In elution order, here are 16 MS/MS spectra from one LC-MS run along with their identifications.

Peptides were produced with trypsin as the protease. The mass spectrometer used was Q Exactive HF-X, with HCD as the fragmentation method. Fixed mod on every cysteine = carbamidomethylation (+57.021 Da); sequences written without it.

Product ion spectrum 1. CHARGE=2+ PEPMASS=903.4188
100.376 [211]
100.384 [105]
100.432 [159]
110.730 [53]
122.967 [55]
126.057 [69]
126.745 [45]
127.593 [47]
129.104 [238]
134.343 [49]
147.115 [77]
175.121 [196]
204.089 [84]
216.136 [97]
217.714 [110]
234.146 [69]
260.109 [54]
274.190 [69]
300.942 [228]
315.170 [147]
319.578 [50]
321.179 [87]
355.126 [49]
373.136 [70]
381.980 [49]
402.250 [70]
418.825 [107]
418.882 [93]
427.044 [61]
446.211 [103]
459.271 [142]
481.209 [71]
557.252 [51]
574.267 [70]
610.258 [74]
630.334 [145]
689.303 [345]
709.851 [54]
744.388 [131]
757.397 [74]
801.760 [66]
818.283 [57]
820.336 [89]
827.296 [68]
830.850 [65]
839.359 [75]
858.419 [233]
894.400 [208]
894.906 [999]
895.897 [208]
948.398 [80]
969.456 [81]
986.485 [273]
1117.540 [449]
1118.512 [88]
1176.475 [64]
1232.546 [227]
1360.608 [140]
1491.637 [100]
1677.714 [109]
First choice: KGEMQDMQNNGNGQVR (99%)
Elemental formula: C69H116N26O27S2
Intensity explained: 61%
Identified fragments: y1 at 175.121, int. MQ at 260.109, y2 at 274.190, b3 at 315.170, y3 at 402.250, b4 at 446.211, y4 at 459.271, b5-NH3 at 557.252, b5 at 574.267, y6 at 630.334, b6 at 689.303, y7 at 744.388, b7 at 820.336, y15-NH3++ at 830.850, y15++ at 839.359, y8 at 858.419, parent-H2O++ at 894.400, parent-NH3++ at 894.906, b8 at 948.398, y9-NH3 at 969.456, y9 at 986.485, y10 at 1117.540, b10 at 1176.475, y11 at 1232.546, y12 at 1360.608, y13 at 1491.637, y15 at 1677.714

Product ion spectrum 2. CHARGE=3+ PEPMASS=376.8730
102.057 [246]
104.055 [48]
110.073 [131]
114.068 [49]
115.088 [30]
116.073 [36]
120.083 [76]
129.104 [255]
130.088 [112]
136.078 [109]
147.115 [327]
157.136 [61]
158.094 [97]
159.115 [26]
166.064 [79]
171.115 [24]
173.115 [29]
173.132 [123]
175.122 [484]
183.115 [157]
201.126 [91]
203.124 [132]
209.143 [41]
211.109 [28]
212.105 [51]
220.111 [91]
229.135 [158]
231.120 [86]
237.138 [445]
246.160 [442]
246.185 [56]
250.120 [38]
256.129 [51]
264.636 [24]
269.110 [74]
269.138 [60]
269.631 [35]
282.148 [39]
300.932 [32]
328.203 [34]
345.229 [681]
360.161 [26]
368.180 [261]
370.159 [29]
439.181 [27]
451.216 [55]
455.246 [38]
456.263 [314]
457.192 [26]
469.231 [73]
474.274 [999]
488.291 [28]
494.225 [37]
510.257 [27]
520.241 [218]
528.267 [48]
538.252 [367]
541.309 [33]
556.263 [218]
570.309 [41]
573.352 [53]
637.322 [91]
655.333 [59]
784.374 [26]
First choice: VHMTSVEVAR (99%)
Elemental formula: C47H81N15O15S
Intensity explained: 66%
Identified fragments: E immonium at 102.057, M immonium at 104.055, H immonium at 110.073, y1-NH3 at 158.094, int. VA at 171.115, y1 at 175.122, a2 at 209.143, y2-NH3 at 229.135, b2 at 237.138, y2 at 246.160, int. HM at 269.110, b5-H2O++ at 269.631, y3-NH3 at 328.203, y3 at 345.229, b3 at 368.180, int. HMT at 370.159, b4-H2O at 451.216, y4-H2O at 456.263, int. HMTS at 457.192, b4 at 469.231, y4 at 474.274, a5 at 528.267, b5-H2O at 538.252, b5 at 556.263, b6-H2O at 637.322, b6 at 655.333, b7 at 784.374

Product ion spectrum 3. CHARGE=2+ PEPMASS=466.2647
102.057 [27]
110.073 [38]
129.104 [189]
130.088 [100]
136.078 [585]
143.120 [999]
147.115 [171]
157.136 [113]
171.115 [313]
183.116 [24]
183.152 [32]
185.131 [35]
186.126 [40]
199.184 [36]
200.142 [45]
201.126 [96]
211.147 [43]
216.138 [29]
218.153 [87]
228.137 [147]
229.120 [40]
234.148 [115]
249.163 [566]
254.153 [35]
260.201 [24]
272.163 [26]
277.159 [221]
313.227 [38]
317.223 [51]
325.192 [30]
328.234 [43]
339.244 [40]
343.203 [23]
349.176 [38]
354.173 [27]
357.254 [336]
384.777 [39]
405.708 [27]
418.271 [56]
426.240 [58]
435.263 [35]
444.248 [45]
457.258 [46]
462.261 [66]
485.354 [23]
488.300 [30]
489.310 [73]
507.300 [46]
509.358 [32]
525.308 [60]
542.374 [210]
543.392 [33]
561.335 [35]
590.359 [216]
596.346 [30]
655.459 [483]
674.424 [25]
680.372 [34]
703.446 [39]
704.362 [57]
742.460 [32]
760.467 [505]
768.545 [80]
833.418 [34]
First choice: QELVLDSK (90%)
Elemental formula: C40H70N10O15
Intensity explained: 14%
Protein: UDP-N-acetylglucosamine 4-epimerase (CKN69_01945, A0A2R7ZYY4)
Organism: Carnobacterium divergens
Identified fragments: E immonium at 102.057, y1-H2O at 129.104, y1-NH3 at 130.088, y1 at 147.115, y2-H2O at 216.138, y2 at 234.148, y5-H2O++ at 272.163, a3 at 343.203, y3 at 349.176, b3-NH3 at 354.173, y4-H2O at 444.248, parent-H2O++ at 457.258, y4 at 462.261, y5 at 561.335, y6 at 674.424, b6-H2O at 680.372

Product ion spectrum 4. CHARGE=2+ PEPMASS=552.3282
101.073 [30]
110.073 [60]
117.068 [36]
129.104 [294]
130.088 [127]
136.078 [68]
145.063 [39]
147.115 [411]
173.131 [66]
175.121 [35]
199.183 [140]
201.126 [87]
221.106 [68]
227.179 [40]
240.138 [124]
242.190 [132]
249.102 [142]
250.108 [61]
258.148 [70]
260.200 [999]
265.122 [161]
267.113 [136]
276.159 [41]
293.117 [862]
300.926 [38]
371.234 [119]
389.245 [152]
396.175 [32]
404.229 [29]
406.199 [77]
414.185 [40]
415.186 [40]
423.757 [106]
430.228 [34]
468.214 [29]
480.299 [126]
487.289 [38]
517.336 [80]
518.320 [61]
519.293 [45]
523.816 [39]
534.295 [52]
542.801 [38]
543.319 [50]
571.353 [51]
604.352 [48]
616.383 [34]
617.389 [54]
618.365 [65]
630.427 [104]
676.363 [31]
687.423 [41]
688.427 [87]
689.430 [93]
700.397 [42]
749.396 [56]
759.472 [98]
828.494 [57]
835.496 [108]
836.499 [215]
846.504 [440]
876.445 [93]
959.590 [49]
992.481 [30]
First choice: GSISEIKLEK (99%)
Elemental formula: C48H86N12O17
Intensity explained: 34%
Identified fragments: a2 at 117.068, y1-H2O at 129.104, y1-NH3 at 130.088, b2 at 145.063, y1 at 147.115, b3-H2O at 240.138, b3 at 258.148, y2 at 276.159, y3-H2O at 371.234, y3 at 389.245, y7++ at 423.757, y8++ at 480.299, y9++ at 523.816, parent-H2O++ at 543.319, y5 at 630.427, y6 at 759.472, b8 at 828.494, y7 at 846.504, y8 at 959.590
Probably co-isolated: EHFAVIGTAR (2+, m/z 550.80): y1 at 175.121, b2 at 267.113, y4 at 404.229, b3 at 414.185, y6 at 616.383, y7 at 687.423

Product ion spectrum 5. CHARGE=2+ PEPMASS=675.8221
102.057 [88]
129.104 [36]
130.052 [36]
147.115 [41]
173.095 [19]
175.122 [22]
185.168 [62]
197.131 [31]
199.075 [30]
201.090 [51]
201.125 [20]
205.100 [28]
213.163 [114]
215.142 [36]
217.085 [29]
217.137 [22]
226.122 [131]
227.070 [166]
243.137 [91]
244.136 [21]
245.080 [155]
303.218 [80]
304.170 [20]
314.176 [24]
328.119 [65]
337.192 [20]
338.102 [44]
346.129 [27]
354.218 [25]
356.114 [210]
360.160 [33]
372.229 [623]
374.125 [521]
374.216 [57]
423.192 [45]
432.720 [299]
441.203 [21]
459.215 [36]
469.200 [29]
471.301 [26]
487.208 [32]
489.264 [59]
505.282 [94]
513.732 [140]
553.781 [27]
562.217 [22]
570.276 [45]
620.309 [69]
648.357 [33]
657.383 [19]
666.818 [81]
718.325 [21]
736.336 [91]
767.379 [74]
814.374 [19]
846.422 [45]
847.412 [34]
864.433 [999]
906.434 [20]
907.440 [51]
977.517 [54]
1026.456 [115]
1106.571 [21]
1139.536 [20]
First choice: EDELPFDSDRK (99%)
Elemental formula: C57H87N15O23
Intensity explained: 62%
Identified fragments: a1 at 102.057, y1-H2O at 129.104, y1 at 147.115, int. EL-CO at 215.142, a2 at 217.085, b2-H2O at 227.070, int. EL at 243.137, b2 at 245.080, y2 at 303.218, a3 at 346.129, b3-H2O at 356.114, int. PFD at 360.160, b3 at 374.125, y7++ at 432.720, a4 at 459.215, b4-H2O at 469.200, b4 at 487.208, y8++ at 489.264, y4 at 505.282, y9++ at 553.781, y5 at 620.309, parent-H2O++ at 666.818, int. PFDSDR at 718.325, y6 at 767.379, y7-H2O at 846.422, y7-NH3 at 847.412, y7 at 864.433, y8 at 977.517, y9 at 1106.571

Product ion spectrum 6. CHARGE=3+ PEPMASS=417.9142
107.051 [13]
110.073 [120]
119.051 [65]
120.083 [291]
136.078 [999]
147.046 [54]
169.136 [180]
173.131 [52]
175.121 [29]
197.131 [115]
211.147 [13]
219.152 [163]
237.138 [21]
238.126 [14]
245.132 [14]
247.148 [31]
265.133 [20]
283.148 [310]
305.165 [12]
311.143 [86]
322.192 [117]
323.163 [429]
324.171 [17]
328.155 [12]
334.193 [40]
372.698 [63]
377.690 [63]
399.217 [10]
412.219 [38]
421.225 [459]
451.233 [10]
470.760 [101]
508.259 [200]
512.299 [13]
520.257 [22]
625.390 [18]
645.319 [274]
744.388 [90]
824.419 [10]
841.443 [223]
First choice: SISEPLLISHR (90%)
Elemental formula: C55H94N16O17
Intensity explained: 7%
Identified fragments: H immonium at 110.073, a2 at 173.131, y1 at 175.121, y8+++ at 322.192, y3 at 399.217, y4 at 512.299, y5 at 625.390

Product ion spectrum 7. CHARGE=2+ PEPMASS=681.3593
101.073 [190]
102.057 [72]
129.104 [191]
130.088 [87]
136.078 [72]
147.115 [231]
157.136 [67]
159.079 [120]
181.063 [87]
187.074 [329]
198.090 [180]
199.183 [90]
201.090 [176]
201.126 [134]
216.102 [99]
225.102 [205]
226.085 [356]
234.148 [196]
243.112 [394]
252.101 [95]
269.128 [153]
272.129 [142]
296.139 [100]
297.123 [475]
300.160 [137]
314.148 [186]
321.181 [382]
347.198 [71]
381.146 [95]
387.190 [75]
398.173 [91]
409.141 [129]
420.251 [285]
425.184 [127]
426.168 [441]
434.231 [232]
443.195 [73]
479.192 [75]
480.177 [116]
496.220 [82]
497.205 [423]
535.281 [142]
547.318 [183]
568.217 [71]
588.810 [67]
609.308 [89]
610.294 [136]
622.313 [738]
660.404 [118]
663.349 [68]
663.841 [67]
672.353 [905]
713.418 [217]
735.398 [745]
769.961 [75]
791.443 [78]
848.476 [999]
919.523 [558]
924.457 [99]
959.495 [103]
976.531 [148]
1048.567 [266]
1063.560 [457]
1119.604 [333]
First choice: QNAEALISDVSSK (99%)
Elemental formula: C56H96N16O23
Intensity explained: 64%
Protein: Lipoprotein (CKN69_01035, A0A2R8A0K4)
Organism: Carnobacterium divergens
Identified fragments: a1 at 101.073, E immonium at 102.057, y1-H2O at 129.104, y1-NH3 at 130.088, y1 at 147.115, int. AE at 201.090, int. IS at 201.126, b2-H2O at 225.102, b2-NH3 at 226.085, y2 at 234.148, b2 at 243.112, int. AEA at 272.129, b3-H2O at 296.139, b3-NH3 at 297.123, b3 at 314.148, y3 at 321.181, y4 at 420.251, b4-H2O at 425.184, b4-NH3 at 426.168, b4 at 443.195, b5-H2O at 496.220, b5-NH3 at 497.205, y5 at 535.281, b6-H2O at 609.308, b6-NH3 at 610.294, y6 at 622.313, parent-H2O++ at 672.353, y7 at 735.398, y9 at 919.523, b9-H2O at 924.457, y10 at 1048.567, y11 at 1119.604
Probably co-isolated: GEISQGMILSAEK (2+, m/z 681.86): b2 at 187.074, b3 at 300.160, y3 at 347.198, b4 at 387.190, y4 at 434.231, y5 at 547.318, y6 at 660.404, y7 at 791.443, y9 at 976.531, y10 at 1063.560

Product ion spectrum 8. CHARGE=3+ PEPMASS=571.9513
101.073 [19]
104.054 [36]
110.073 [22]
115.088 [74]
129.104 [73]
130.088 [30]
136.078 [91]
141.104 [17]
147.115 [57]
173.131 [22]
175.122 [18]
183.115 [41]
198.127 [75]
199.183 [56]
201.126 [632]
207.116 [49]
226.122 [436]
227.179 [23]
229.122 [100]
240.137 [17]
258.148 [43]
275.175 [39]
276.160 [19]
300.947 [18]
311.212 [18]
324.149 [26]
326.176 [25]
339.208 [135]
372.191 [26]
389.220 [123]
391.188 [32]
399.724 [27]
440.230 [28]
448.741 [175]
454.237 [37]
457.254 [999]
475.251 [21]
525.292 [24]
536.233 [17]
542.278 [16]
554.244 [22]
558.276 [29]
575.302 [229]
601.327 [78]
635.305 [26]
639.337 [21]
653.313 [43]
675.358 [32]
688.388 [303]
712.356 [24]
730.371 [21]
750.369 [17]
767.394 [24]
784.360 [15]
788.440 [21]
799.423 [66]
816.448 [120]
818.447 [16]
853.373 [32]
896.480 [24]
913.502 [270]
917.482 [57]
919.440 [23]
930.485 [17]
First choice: HWETVMSIEPIDEK (90%)
Elemental formula: C76H116N18O25S
Intensity explained: 12%
Protein: Chorismate synthase (aroC, A0A2R8A3T9)
Organism: Carnobacterium divergens
Identified fragments: M immonium at 104.054, H immonium at 110.073, y1-H2O at 129.104, y1-NH3 at 130.088, y1 at 147.115, y2-H2O at 258.148, y2 at 276.160, b2 at 324.149, y3 at 391.188, b4-H2O at 536.233, b4 at 554.244, y5 at 601.327, b5-H2O at 635.305, b5 at 653.313, y6-H2O at 712.356, y6 at 730.371, b6 at 784.360, b7-H2O at 853.373, y8 at 930.485
Probably co-isolated: DLPQIWNQK (2+, m/z 571.31): b2 at 229.122, y2 at 275.175, b3 at 326.176, y3 at 389.220, b4 at 454.237, y4 at 575.302, y5 at 688.388, y6 at 816.448, y7 at 913.502

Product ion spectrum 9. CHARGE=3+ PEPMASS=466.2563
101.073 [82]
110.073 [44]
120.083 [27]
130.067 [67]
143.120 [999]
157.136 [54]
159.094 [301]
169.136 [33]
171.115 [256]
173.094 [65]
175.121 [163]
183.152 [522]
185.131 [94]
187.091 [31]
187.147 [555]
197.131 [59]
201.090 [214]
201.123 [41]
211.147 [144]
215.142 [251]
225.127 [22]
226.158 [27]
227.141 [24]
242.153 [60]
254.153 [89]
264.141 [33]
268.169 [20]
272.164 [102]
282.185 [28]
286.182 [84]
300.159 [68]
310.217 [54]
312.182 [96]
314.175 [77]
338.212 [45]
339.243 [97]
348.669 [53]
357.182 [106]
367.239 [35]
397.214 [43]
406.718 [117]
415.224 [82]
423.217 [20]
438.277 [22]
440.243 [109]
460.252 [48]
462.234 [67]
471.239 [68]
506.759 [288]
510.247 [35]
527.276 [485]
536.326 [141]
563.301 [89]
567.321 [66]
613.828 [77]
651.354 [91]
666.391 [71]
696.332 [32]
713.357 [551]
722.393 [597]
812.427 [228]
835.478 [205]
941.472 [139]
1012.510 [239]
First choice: GLTLAEVWSQHR (99%)
Elemental formula: C62H97N19O18
Intensity explained: 75%
Protein: Mannose-6-phosphate isomerase (manA, A0AAW8R8Z0)
Organism: Carnobacterium divergens
Identified fragments: Q immonium at 101.073, H immonium at 110.073, a2 at 143.120, int. LA-CO at 157.136, W immonium at 159.094, b2 at 171.115, int. AE-CO at 173.094, y1 at 175.121, int. LA at 185.131, int. LT-CO at 187.147, int. LT-H2O at 197.131, int. AE at 201.090, int. LT at 215.142, b3-H2O at 254.153, y4++ at 264.141, int. TLA-H2O at 268.169, b3 at 272.164, int. TLA at 286.182, int. AEV at 300.159, y2 at 312.182, int. LAE at 314.175, y5-NH3++ at 348.669, y5++ at 357.182, b4-H2O at 367.239, y6++ at 406.718, int. TLAE at 415.224, y3-NH3 at 423.217, b5-H2O at 438.277, y3 at 440.243, parent-H2O+++ at 460.252, y7-H2O++ at 462.234, y7++ at 471.239, y8++ at 506.759, y4-NH3 at 510.247, y4 at 527.276, y9++ at 563.301, b6-H2O at 567.321, y10++ at 613.828, b7-H2O at 666.391, y5-NH3 at 696.332, y5 at 713.357, y6 at 812.427, y7 at 941.472, y8 at 1012.510

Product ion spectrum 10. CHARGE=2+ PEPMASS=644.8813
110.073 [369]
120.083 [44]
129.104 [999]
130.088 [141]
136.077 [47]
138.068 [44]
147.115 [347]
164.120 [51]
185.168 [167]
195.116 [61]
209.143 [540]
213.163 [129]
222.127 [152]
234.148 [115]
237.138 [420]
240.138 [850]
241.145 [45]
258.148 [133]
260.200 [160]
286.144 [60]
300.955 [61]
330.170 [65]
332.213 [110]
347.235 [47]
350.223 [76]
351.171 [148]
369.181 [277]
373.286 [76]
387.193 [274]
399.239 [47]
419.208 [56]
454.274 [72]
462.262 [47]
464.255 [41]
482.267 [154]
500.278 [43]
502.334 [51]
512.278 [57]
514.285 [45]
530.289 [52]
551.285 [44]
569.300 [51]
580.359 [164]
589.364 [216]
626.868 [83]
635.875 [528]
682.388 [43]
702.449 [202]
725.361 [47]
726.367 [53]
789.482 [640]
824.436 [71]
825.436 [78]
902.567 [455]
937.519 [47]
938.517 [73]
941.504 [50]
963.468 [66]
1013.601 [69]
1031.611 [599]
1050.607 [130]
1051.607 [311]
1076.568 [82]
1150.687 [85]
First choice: EKELSLSELLK (99%)
Elemental formula: C57H101N13O20
Intensity explained: 60%
Protein: phosphomevalonate kinase (CKN69_06750, A0A4R9CIV8)
Organism: Carnobacterium divergens
Identified fragments: y1-H2O at 129.104, y1-NH3 at 130.088, y1 at 147.115, b2-H2O at 240.138, b2 at 258.148, y2 at 260.200, int. ELS at 330.170, b3-H2O at 369.181, y3 at 373.286, b3 at 387.193, b4-H2O at 482.267, b4 at 500.278, y4 at 502.334, b5-H2O at 569.300, y10++ at 580.359, y5 at 589.364, parent-H2O++ at 635.875, b6-H2O at 682.388, y6 at 702.449, y7 at 789.482, y8 at 902.567, y9-H2O at 1013.601, y9 at 1031.611

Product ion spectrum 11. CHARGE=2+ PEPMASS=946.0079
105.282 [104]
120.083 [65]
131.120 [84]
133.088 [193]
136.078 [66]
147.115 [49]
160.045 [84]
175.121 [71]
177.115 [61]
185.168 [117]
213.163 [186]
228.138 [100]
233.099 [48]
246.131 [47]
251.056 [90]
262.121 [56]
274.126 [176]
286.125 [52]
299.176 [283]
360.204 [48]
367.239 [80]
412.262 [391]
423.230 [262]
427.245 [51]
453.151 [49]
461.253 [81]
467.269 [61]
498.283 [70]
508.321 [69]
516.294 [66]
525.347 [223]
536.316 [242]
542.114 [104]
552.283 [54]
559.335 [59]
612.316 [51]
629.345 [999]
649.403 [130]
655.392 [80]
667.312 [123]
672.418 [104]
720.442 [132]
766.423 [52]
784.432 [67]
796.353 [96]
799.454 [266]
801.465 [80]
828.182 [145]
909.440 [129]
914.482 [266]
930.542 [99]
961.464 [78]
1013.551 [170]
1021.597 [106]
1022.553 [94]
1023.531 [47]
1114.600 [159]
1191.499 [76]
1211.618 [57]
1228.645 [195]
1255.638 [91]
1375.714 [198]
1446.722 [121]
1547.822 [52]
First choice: LVMTAFNTVDGIPATANR (99%)
Elemental formula: C82H135N23O26S
Intensity explained: 38%
Identified fragments: F immonium at 120.083, y1 at 175.121, a2 at 185.168, b2 at 213.163, y3 at 360.204, b4-H2O at 427.245, y4 at 461.253, b5-H2O at 498.283, b5 at 516.294, y6-NH3 at 612.316, y6 at 629.345, y8 at 799.454, y9 at 914.482, y10 at 1013.551, y11 at 1114.600, y12-NH3 at 1211.618, y12 at 1228.645, y13 at 1375.714

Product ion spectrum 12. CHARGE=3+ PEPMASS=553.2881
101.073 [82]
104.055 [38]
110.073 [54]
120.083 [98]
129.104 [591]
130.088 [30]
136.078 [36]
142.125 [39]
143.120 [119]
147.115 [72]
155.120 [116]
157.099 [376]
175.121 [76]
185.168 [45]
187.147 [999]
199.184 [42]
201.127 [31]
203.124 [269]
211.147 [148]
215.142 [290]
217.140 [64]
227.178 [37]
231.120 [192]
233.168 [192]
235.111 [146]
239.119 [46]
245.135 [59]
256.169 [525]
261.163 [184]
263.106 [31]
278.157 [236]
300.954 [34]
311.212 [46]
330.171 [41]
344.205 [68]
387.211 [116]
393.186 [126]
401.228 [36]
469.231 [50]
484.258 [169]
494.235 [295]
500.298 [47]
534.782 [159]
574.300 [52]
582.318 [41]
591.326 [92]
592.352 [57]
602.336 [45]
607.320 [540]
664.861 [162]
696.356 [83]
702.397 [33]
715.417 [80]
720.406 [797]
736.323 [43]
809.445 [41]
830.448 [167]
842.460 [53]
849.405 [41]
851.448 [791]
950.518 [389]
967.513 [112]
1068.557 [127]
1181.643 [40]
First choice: KEYDEALLNLMYR (90%)
Elemental formula: C74H116N18O23S
Intensity explained: 6%
Identified fragments: M immonium at 104.055, Y immonium at 136.078, y1 at 175.121, y3++ at 235.111, y3 at 469.231, y4 at 582.318, y5 at 696.356, b6 at 736.323, y6 at 809.445, b7 at 849.405
Probably co-isolated: GVVMILTDMK (2+, m/z 553.81): y1 at 147.115, b2 at 157.099, b3 at 256.169, y2 at 278.157, b4 at 387.211, y3 at 393.186, y4 at 494.235, b5 at 500.298, y5 at 607.320, y6 at 720.406, y7 at 851.448, y8 at 950.518

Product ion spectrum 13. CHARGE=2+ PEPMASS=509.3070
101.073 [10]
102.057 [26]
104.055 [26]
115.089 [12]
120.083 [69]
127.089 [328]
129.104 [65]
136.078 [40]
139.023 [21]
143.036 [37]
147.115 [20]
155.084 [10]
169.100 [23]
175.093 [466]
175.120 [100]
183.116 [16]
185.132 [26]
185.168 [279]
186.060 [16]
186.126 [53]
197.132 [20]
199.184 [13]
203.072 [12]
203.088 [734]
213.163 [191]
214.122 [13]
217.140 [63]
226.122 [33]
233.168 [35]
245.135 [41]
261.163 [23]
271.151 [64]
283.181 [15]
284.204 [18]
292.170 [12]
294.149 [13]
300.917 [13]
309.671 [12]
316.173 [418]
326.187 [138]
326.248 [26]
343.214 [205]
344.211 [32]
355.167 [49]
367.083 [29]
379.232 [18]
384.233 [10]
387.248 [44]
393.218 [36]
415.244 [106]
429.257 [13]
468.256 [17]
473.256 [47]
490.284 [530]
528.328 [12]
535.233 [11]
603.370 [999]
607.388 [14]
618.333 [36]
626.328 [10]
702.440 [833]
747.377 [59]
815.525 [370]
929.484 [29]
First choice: AMIVIFPAR (99%)
Elemental formula: C48H80N12O10S
Intensity explained: 82%
Identified fragments: M immonium at 104.055, F immonium at 120.083, int. PA at 169.100, a2 at 175.093, y1 at 175.120, int. IV-CO at 185.168, b2 at 203.088, int. IV at 213.163, int. MI-CO at 217.140, int. IF-CO at 233.168, int. MI at 245.135, int. IF at 261.163, b3 at 316.173, y3-NH3 at 326.187, int. IVI at 326.248, y3 at 343.214, a4 at 387.248, b4 at 415.244, int. IFPA at 429.257, y4-NH3 at 473.256, y4 at 490.284, b5 at 528.328, y5 at 603.370, y6 at 702.440, y7 at 815.525

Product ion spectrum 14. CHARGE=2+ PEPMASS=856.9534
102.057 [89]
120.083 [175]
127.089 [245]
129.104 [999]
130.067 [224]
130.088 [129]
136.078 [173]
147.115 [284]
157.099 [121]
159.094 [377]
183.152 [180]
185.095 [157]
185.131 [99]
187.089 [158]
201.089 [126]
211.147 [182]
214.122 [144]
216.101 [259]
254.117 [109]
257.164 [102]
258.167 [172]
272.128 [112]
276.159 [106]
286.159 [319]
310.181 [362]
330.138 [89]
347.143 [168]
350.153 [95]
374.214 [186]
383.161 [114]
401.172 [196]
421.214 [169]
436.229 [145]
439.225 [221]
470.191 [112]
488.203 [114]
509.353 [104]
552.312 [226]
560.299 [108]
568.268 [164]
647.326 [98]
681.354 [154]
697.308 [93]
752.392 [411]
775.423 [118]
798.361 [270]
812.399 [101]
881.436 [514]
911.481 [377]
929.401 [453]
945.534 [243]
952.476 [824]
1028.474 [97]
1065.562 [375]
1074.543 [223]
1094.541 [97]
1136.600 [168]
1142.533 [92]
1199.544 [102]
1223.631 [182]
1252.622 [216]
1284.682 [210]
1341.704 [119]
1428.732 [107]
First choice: VGGASGPLYGSAFISMAK (99%)
Elemental formula: C77H121N19O23S
Intensity explained: 29%
Protein: phosphoenolpyruvate--glycerone phosphotransferase (dhaL, A0A2R8A430)
Organism: Carnobacterium divergens
Identified fragments: F immonium at 120.083, a2 at 129.104, y1-NH3 at 130.088, Y immonium at 136.078, y1 at 147.115, b2 at 157.099, b3 at 214.122, int. GAS at 216.101, int. PLY at 374.214, int. LYGS at 421.214, y4 at 436.229, y9 at 911.481, y10 at 1074.543, y12 at 1284.682, y13 at 1341.704, y14 at 1428.732
Probably co-isolated: VWLNLHESDFEGNVMTEYEEK (3+, m/z 857.07): y2 at 276.159, b2 at 286.159, y4 at 568.268, y6 at 798.361, y7 at 929.401, y8 at 1028.474, b9 at 1094.541, y10 at 1199.544

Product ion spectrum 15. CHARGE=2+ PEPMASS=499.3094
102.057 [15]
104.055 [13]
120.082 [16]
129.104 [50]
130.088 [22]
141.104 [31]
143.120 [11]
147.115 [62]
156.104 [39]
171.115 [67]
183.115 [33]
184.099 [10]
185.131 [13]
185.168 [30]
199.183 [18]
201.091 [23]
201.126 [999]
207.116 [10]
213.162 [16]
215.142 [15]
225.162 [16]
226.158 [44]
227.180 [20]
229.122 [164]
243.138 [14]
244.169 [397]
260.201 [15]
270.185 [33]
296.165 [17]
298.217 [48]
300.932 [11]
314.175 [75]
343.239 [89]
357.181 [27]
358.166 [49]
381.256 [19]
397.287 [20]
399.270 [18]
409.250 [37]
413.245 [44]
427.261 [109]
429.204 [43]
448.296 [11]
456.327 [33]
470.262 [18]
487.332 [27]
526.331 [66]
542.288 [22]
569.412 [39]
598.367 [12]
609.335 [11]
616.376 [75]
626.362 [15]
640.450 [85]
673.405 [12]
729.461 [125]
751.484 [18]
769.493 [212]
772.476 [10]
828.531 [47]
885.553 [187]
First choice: DIEALLVPK (99%)
Elemental formula: C46H80N10O14
Intensity explained: 72%
Protein: Class I SAM-dependent methyltransferase (CKN69_03590, A0A2R7ZTL5)
Organism: Carnobacterium divergens
Identified fragments: E immonium at 102.057, y1-H2O at 129.104, y1-NH3 at 130.088, y1 at 147.115, int. AL at 185.131, int. LV-CO at 185.168, int. LL-CO at 199.183, int. EA at 201.091, a2 at 201.126, int. LV at 213.162, int. IE-CO at 215.142, y2-H2O at 226.158, int. LL at 227.180, b2 at 229.122, int. IE at 243.138, y2 at 244.169, int. IEA-H2O at 296.165, int. ALL at 298.217, int. IEA at 314.175, y3 at 343.239, b3 at 358.166, int. ALLV at 397.287, int. IEAL at 427.261, b4 at 429.204, y4 at 456.327, b5 at 542.288, y5 at 569.412, y6 at 640.450, y7-H2O at 751.484, y7 at 769.493
Probably co-isolated: IGVIENLLK (2+, m/z 499.82): b2 at 171.115, y2 at 260.201, b3 at 270.185, y4 at 487.332, y5 at 616.376, b6 at 626.362, y6 at 729.461, y7 at 828.531, y8 at 885.553

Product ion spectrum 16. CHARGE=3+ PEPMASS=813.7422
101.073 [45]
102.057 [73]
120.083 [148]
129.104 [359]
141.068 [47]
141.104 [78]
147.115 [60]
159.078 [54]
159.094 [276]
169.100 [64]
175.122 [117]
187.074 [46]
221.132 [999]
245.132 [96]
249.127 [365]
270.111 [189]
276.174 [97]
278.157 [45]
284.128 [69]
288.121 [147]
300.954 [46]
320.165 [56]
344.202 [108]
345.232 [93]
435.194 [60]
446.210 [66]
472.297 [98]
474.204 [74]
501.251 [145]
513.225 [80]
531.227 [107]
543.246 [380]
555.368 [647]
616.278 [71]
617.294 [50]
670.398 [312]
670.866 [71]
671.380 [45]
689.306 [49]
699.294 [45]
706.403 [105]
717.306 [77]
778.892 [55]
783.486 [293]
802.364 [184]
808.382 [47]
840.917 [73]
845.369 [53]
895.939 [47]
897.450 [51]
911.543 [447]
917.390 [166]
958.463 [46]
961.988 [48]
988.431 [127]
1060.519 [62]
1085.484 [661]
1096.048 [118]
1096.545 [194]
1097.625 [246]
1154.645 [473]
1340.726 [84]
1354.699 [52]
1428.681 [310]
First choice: TFADTLSFKPFVPADWDYYR (99%)
Elemental formula: C118H159N25O32
Intensity explained: 52%
Identified fragments: F immonium at 120.083, int. PA-CO at 141.104, W immonium at 159.094, int. PA at 169.100, y1 at 175.122, int. AD at 187.074, a2 at 221.132, int. PF at 245.132, b2 at 249.127, int. FK at 276.174, int. PAD at 284.128, b3 at 320.165, int. PFV at 344.202, b4 at 435.194, int. KPFV at 472.297, y3 at 501.251, y8++ at 543.246, y4 at 616.278, y12++ at 778.892, y5 at 802.364, y14++ at 895.939, y6 at 917.390, y7 at 988.431, y17++ at 1060.519, y8 at 1085.484, y18++ at 1096.048, y18++ iso1 at 1096.545, y11 at 1428.681
Probably co-isolated: ASEWGWQIDPLGLR (2+, m/z 814.43): b2 at 159.078, b3 at 288.121, y3 at 345.232, b4 at 474.204, b5 at 531.227, y5 at 555.368, y6 at 670.398, b6 at 717.306, y7 at 783.486, b7 at 845.369, y8 at 911.543, y9 at 1097.625, y10 at 1154.645, y11 at 1340.726